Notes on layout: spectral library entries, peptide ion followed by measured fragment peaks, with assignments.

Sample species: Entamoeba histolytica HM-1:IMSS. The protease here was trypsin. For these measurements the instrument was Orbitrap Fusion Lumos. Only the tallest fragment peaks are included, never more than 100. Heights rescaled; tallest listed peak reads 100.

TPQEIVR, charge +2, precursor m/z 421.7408
{371.216, 100} y6^2,
{644.372, 69} y5,
{516.314, 46} y4,
{173.128, 44},
{244.213, 38},
{175.119, 28} y1,
{171.113, 27} a2,
{397.292, 27},
{300.203, 25},
{133.043, 25},
{106.050, 23},
{741.423, 20} y6,
{136.076, 20},
{362.703, 17} y6-NH3^2,
{686.419, 17},
{627.346, 16} y5-NH3,
{387.272, 16} y3,
{129.102, 15},
{101.071, 15} immonium Q,
{226.119, 14} internal PQ,
{296.124, 11},
{201.123, 11},
{116.016, 11},
{199.107, 10} b2,
{102.055, 10} immonium E,
{313.685, 10} y5-H2O^2,
{147.113, 10},
{314.219, 9},
{115.087, 8},
{185.092, 8},
{274.187, 8} y2,
{266.081, 8},
{181.097, 8} b2-H2O,
{193.097, 8},
{616.365, 7},
{486.303, 7},
{221.144, 6},
{209.092, 6},
{167.082, 6},
{270.193, 6},
{314.135, 6},
{130.086, 5},
{331.162, 5},
{120.081, 5},
{249.054, 5},
{626.361, 5} y5-H2O,
{157.061, 5},
{622.203, 4},
{157.097, 4},
{110.071, 4},
{129.066, 4},
{153.102, 4},
{340.198, 4},
{499.290, 4} y4-NH3,
{456.211, 4} b4,
{278.184, 3},
{198.124, 3} internal PQ-CO,
{158.092, 3} y1-NH3,
{412.735, 3} precursor-H2O^2,
{258.108, 3} internal QE,
{514.299, 3},
{379.281, 3},
{210.026, 3},
{335.700, 3},
{355.161, 3} internal PQE,
{90.001, 3},
{235.598, 3},
{459.142, 3},
{474.166, 3},
{260.197, 3},
{585.373, 3},
{114.103, 3},
{199.072, 3},
{213.087, 3},
{642.429, 3},
{183.113, 3},
{155.082, 2},
{257.162, 2} y2-NH3,
{248.070, 2},
{583.359, 2},
{218.151, 2},
{171.077, 2},
{357.177, 2},
{309.156, 2} b3-H2O,
{145.061, 2},
{204.033, 2},
{579.208, 2},
{290.081, 2},
{207.113, 2},
{217.082, 2},
{127.087, 2},
{378.507, 2},
{400.219, 2},
{131.129, 2},
{326.692, 2},
{439.844, 2},
{133.049, 2},
{286.104, 2},
{367.616, 2},
{498.303, 2} y4-H2O
Estimated confidence: almost certain, 99%

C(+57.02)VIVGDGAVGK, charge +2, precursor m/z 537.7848
{232.111, 100} a2,
{260.106, 50} b2,
{173.128, 49},
{815.461, 38} y9,
{702.377, 31} y8,
{603.310, 31} y7,
{299.062, 31},
{201.123, 30},
{203.103, 29},
{129.102, 27} y1-H2O,
{294.181, 25},
{128.107, 25},
{147.113, 21} y1,
{659.325, 20},
{120.081, 20},
{661.387, 18},
{244.093, 16} internal DGA,
{772.411, 16},
{204.134, 16} y2,
{185.092, 15},
{301.059, 15},
{416.037, 15},
{284.172, 15},
{231.098, 14},
{373.191, 14} b3,
{371.240, 14},
{175.119, 13},
{187.071, 13},
{159.076, 13},
{384.188, 13},
{774.473, 13},
{130.086, 12} y1-NH3,
{149.045, 12},
{694.378, 12},
{167.055, 12},
{417.035, 12},
{303.203, 11} y3,
{133.043, 11} a1,
{157.097, 10},
{557.318, 10},
{520.241, 10},
{431.266, 10},
{281.051, 9},
{400.183, 9},
{238.119, 9},
{300.155, 9},
{140.071, 9},
{141.102, 8},
{1011.499, 8},
{706.358, 8},
{883.442, 8},
{900.467, 8},
{215.085, 8},
{167.081, 7},
{512.247, 7},
{169.097, 7},
{256.129, 7},
{215.139, 7},
{244.213, 7},
{1028.525, 7},
{658.338, 6},
{391.161, 6},
{545.283, 6},
{649.334, 6},
{136.076, 6},
{266.161, 6},
{256.627, 6},
{415.036, 6},
{657.833, 6},
{240.098, 6},
{401.215, 6},
{642.300, 6},
{301.114, 5} internal GDGA,
{360.028, 5},
{185.165, 5},
{129.066, 5},
{640.304, 5},
{832.439, 5},
{593.818, 5},
{141.066, 5},
{372.188, 5},
{138.091, 5},
{257.124, 5},
{529.273, 5},
{273.156, 4},
{513.266, 4},
{345.977, 4},
{831.439, 4},
{499.251, 4},
{131.081, 4},
{887.554, 4},
{283.047, 4},
{155.118, 4},
{570.283, 4},
{228.134, 4} internal GAV,
{187.089, 4},
{199.180, 4},
{168.066, 4},
{262.140, 4},
{216.098, 4}
Estimated confidence: almost certain, 99%

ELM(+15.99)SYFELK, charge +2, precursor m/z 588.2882
{786.402, 100} y6,
{215.139, 99} a2,
{260.197, 73} y2,
{147.113, 72} y1,
{536.308, 65} y4,
{372.159, 65} b3-H2O,
{197.128, 56},
{830.461, 49},
{869.438, 41} y7-CH4SO,
{699.370, 40} y5,
{129.102, 38} y1-H2O,
{130.086, 36} y1-NH3,
{933.438, 34} y7,
{244.213, 30},
{441.181, 30},
{371.229, 29} y3-H2O,
{173.128, 28},
{389.240, 26} y3,
{232.093, 26},
{225.124, 25} b2-H2O,
{277.118, 23} internal FE,
{136.076, 23} immonium Y,
{527.214, 21} internal SYFE,
{768.392, 20} y6-H2O,
{243.134, 19} b2,
{145.061, 18},
{308.160, 18},
{715.434, 17},
{435.225, 13} y7-CH4SO^2,
{251.103, 13} internal SY,
{300.203, 13},
{398.172, 13} internal SYF,
{440.183, 12} internal YFE,
{796.385, 12},
{459.190, 12} b4-H2O,
{943.544, 12},
{274.119, 11},
{616.369, 11},
{201.124, 10},
{458.185, 10},
{235.075, 10} internal M(+15.99)S,
{214.083, 10},
{509.203, 10},
{604.242, 9},
{326.171, 9} b3-CH4SO,
{571.274, 9},
{357.177, 9},
{180.102, 8},
{398.138, 8} internal M(+15.99)SY,
{205.097, 8},
{155.118, 7},
{547.280, 7},
{311.139, 7} internal YF,
{207.113, 7},
{244.092, 7},
{390.203, 6} internal FEL,
{538.275, 6},
{373.281, 6},
{390.170, 6} b3,
{367.197, 6},
{458.710, 6} y7-NH3^2,
{159.092, 6},
{442.189, 6},
{223.108, 6} internal SY-CO,
{842.414, 6},
{217.064, 5} internal M(+15.99)S-H2O,
{384.701, 5} y6-H2O^2,
{141.066, 5},
{242.187, 5} y2-H2O,
{684.357, 5},
{674.251, 5},
{299.172, 5},
{467.223, 5} y7^2,
{129.066, 5},
{458.220, 5} y7-H2O^2,
{512.250, 5},
{249.124, 5} internal FE-CO,
{362.222, 5},
{303.214, 5},
{431.197, 4},
{132.081, 4},
{316.150, 4},
{283.145, 4} internal YF-CO,
{1030.577, 4},
{171.076, 4},
{177.102, 4},
{261.126, 4} internal LM(+15.99),
{610.251, 4},
{530.259, 4},
{186.087, 4},
{395.193, 4},
{576.249, 4},
{481.208, 4},
{723.332, 4} b6-CH4SO,
{175.119, 4},
{233.093, 4} internal SY-H2O,
{380.161, 4} internal SYF-H2O,
{502.325, 4},
{143.082, 4},
{426.220, 4}
Estimated confidence: almost certain, 99%

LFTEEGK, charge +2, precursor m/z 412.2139
{120.081, 100} immonium F,
{563.267, 92} y5,
{233.165, 74} a2,
{710.334, 51} y6,
{204.134, 34} y2,
{333.177, 32} y3,
{129.102, 30} y1-H2O,
{315.166, 25} y3-H2O,
{692.323, 20} y6-H2O,
{244.213, 15},
{147.113, 14} y1,
{261.160, 14} b2,
{231.098, 13} internal TE,
{462.219, 12} y4,
{110.071, 11},
{136.076, 11},
{573.251, 9},
{130.086, 8} y1-NH3,
{444.208, 7} y4-H2O,
{186.123, 7} y2-H2O,
{246.156, 7},
{203.103, 7} internal TE-CO,
{87.100, 7},
{175.119, 6},
{102.055, 6} immonium E,
{300.203, 6},
{545.256, 6} y5-H2O,
{748.308, 6},
{244.166, 6},
{159.092, 6},
{201.123, 5},
{349.227, 5},
{346.666, 5} y6-H2O^2,
{143.118, 5},
{403.209, 4} precursor-H2O^2,
{221.145, 4},
{195.088, 4},
{349.877, 4},
{360.141, 4} internal TEE,
{170.060, 3},
{259.093, 3} internal EE,
{212.103, 3},
{417.162, 3} internal TEEG,
{249.123, 3} internal FT,
{292.686, 3},
{221.129, 3} internal FT-CO,
{231.113, 2} internal FT-H2O,
{509.236, 2},
{230.129, 2},
{167.093, 2},
{187.087, 2},
{513.253, 2},
{519.244, 2},
{101.071, 2},
{213.087, 2} internal TE-H2O,
{114.103, 2},
{171.113, 2},
{173.129, 2},
{365.634, 2},
{489.201, 2},
{438.708, 2},
{761.333, 2},
{132.081, 2},
{272.171, 2},
{298.155, 2},
{87.055, 2},
{241.082, 2} internal EE-H2O,
{342.130, 2} internal TEE-H2O,
{376.193, 2},
{619.266, 2},
{759.333, 2},
{270.192, 2},
{197.129, 2},
{88.039, 2},
{99.055, 2},
{507.207, 2} internal FTEE,
{101.107, 2} immonium K,
{129.066, 2},
{187.108, 2} y2-NH3,
{711.412, 2},
{660.261, 2},
{240.135, 1},
{258.145, 1},
{181.098, 1},
{246.170, 1},
{176.107, 1},
{178.061, 1},
{674.312, 1},
{804.575, 1},
{270.144, 1},
{267.117, 1},
{484.788, 1},
{185.092, 1},
{297.156, 1},
{141.102, 1},
{316.115, 1} internal EEG,
{355.671, 1} y6^2,
{403.179, 1},
{360.161, 1},
{584.364, 1}
Estimated confidence: almost certain, 99%

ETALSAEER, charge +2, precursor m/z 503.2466
{591.273, 100} y5,
{299.062, 78},
{775.393, 39} y7,
{704.356, 33} y6,
{167.055, 31},
{415.037, 30},
{149.045, 26},
{344.976, 22},
{281.051, 20},
{213.087, 18} b2-H2O,
{304.161, 18} y2,
{175.119, 16} y1,
{359.029, 15},
{284.124, 15} b3-H2O,
{185.092, 13},
{203.103, 11} a2,
{238.119, 11},
{120.081, 10},
{140.071, 9},
{433.204, 8} y3,
{157.133, 8} internal AL-CO,
{302.135, 8} b3,
{239.095, 7},
{231.098, 7} b2,
{129.102, 6},
{221.084, 6},
{266.114, 6},
{195.076, 6},
{505.244, 5},
{158.081, 5},
{287.135, 4} y2-NH3,
{173.092, 4} internal TA,
{484.239, 4} b5-H2O,
{147.113, 4},
{244.213, 3},
{369.213, 3},
{573.260, 3} y5-H2O,
{201.124, 3} internal LS,
{341.017, 3},
{857.359, 3},
{876.444, 3} y8,
{145.097, 3} internal TA-CO,
{159.077, 3} internal SA,
{173.128, 3} internal LS-CO,
{136.076, 3},
{185.129, 3} internal AL,
{574.248, 2} y5-NH3,
{398.167, 2},
{397.207, 2} b4-H2O,
{244.166, 2},
{416.177, 2} y3-NH3,
{183.112, 2} internal LS-H2O,
{204.134, 2},
{158.092, 2} y1-NH3,
{757.383, 2} y7-H2O,
{167.081, 2},
{466.230, 2},
{483.240, 2},
{272.160, 2} internal ALS,
{130.086, 2},
{133.043, 2},
{207.087, 2},
{283.030, 2},
{601.261, 2},
{326.966, 1},
{240.095, 1},
{169.060, 1},
{840.337, 1},
{379.196, 1} y7-H2O^2,
{168.055, 1},
{319.161, 1},
{131.081, 1} internal SA-CO,
{269.125, 1},
{300.203, 1},
{599.266, 1},
{177.102, 1},
{260.197, 1},
{685.296, 1},
{157.108, 1} y1-H2O,
{256.129, 1},
{168.066, 1},
{686.352, 1} y6-H2O,
{743.324, 1},
{373.650, 1},
{339.093, 1},
{112.087, 1} immonium R-NH3,
{288.119, 1} internal SAE
Estimated confidence: almost certain, 99%